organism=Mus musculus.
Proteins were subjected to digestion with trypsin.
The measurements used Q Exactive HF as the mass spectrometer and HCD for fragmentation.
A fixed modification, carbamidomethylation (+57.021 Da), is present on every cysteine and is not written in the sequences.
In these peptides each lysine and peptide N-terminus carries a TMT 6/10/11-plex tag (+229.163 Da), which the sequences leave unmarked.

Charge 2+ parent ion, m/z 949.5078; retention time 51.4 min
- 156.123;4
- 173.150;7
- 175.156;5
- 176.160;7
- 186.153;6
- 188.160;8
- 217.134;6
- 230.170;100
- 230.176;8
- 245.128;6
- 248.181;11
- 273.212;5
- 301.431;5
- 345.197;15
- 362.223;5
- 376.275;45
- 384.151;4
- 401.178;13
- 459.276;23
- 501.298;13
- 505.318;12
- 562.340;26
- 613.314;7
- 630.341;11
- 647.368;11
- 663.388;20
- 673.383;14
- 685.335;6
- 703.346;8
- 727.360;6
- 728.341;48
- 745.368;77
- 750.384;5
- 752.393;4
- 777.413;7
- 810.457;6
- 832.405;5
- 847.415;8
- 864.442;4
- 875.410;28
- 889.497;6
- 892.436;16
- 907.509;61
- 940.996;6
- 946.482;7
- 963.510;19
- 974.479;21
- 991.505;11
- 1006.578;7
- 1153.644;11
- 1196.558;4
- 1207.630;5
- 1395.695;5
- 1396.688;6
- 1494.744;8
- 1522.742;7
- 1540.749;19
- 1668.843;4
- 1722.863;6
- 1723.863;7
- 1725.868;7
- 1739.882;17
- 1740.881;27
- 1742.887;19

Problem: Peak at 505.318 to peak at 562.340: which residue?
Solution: A gap of 57.022 fits glycine (G), residue mass 57.021.

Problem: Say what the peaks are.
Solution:
230.170	intact tag
745.368	b4
907.509	y6
728.341	b4-17
376.275	y1
875.410	b5-17
562.340	y3
974.479	b6-17
663.388	y4
963.510	a6
892.436	b5
345.197	b1
401.178	int. RED
501.298	b2
505.318	y2
1153.644	y8
991.505	b6
630.341	b3
1494.744	a11
777.413	y11^2+
613.314	b3-17
1006.578	y7
1522.742	b11
940.996	precursor-17^2+
217.134	int. PF-28
727.360	b4-18
810.457	y5
889.497	y6-18
245.128	int. PF
864.442	a5

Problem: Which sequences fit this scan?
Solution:
#1 DREDFVPFTGEK [firm, 99%]

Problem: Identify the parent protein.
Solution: Tropomodulin-2 (Tmod2, Q9JKK7), residues 82 to 93.

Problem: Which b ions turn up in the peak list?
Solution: b1, b2, b3, b4, b5, b6 and b11.

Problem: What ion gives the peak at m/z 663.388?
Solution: The ion y4 gives the peak at m/z 663.388; it corresponds to the last 4 residues (TGEK), charge 1+.

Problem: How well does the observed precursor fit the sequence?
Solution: Theory gives m/z 949.5066; the error is then +1.2 ppm.